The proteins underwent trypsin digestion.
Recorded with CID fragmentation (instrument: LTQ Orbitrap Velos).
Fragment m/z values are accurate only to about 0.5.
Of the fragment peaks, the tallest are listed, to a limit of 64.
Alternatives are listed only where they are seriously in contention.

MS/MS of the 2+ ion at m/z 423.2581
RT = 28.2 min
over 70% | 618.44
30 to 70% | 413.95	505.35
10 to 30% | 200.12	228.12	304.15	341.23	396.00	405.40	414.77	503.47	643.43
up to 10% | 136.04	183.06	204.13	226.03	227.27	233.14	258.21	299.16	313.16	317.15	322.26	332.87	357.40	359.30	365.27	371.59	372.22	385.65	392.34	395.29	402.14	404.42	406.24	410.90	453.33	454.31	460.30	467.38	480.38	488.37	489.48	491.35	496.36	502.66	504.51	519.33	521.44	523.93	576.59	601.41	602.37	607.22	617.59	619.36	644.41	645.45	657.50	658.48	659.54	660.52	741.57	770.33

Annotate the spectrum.
y6: 618.44
precursor-H2O²⁺: 413.95
y5: 505.35
b3: 341.23
b2: 228.12
a2: 200.12
y6-NH3: 601.41
y4: 392.34
y6 M+1: 619.36
y6-NH3 M+1: 602.37
y2: 204.13

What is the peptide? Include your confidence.
1. NLILSTGK	85%
2. something unlisted	15%